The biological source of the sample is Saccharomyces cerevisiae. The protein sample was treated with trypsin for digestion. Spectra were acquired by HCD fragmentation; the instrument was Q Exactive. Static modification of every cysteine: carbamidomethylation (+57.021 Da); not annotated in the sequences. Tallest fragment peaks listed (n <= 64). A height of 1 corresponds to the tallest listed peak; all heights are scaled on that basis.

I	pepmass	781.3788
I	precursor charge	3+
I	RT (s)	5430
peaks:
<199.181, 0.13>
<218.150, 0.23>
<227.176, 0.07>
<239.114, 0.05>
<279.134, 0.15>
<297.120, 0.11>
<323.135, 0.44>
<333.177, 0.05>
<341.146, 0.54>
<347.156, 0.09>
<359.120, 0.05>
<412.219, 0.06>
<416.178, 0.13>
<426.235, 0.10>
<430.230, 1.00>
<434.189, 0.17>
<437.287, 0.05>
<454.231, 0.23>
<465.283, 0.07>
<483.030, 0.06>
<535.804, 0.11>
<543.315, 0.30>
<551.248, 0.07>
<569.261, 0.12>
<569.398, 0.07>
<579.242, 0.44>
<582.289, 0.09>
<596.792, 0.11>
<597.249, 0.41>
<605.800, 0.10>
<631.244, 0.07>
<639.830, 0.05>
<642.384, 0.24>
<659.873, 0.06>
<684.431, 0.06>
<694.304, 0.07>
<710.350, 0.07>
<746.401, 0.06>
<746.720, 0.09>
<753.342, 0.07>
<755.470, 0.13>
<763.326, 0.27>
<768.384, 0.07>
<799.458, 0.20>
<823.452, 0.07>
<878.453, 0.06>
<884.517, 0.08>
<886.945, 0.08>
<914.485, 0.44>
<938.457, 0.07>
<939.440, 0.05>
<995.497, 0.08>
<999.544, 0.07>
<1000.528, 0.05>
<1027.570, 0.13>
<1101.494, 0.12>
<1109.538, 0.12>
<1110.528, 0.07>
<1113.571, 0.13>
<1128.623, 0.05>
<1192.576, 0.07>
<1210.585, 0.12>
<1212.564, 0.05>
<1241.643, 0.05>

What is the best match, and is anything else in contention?
(-17.03)-QTQLQQNNYQNDELVIPDAK
Confidence in the match: 99%

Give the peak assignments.
  430.230 y4
  341.146 b3
  323.135 b3-18
  543.315 y5
  642.384 y6
  218.150 y2
  454.231 b4
  755.470 y7
  1113.571 y10
  1101.494 b9
  426.235 a4
  582.289 b5
  884.517 y8
  710.350 b6
  999.544 y9
  412.219 y4-18
  333.177 y3
  359.120 internal NDE
  1241.643 y11